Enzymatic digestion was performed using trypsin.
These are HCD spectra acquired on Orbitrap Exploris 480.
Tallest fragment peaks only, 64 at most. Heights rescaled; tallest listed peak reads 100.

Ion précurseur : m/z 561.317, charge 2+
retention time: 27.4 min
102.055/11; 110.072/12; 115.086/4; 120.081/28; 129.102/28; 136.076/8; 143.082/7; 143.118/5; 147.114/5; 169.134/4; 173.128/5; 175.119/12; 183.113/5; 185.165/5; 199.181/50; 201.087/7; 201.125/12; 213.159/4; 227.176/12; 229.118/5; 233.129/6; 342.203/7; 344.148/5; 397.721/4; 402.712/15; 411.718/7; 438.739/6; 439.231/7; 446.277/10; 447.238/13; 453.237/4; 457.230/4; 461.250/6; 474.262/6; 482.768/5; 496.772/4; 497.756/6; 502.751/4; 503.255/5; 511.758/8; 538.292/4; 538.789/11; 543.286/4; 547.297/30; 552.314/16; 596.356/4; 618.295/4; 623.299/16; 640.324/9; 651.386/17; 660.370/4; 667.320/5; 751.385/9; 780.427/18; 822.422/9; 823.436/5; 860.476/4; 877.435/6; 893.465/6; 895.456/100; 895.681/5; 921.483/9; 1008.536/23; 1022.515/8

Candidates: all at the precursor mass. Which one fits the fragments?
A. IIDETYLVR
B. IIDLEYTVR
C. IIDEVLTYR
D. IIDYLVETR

C, namely IIDEVLTYR. Count of matched b and y ions: 7 for A, 7 for B, 9 for C and 6 for D.

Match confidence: secure, 99%
Labelled peaks: 102.06 imm. E, 136.08 imm. Y, 175.12 y1, 185.17 internal VL-CO, 199.18 a2, 201.13 internal ID-CO, 213.16 internal VL, 227.18 b2, 229.12 internal ID, 342.20 b3, 344.15 internal DEV, 439.23 y3, 453.24 b4-H2O, 457.23 internal IDEV, 552.31 y4, 651.39 y5, 780.43 y6, 877.44 y7-H2O, 895.46 y7, 1008.54 y8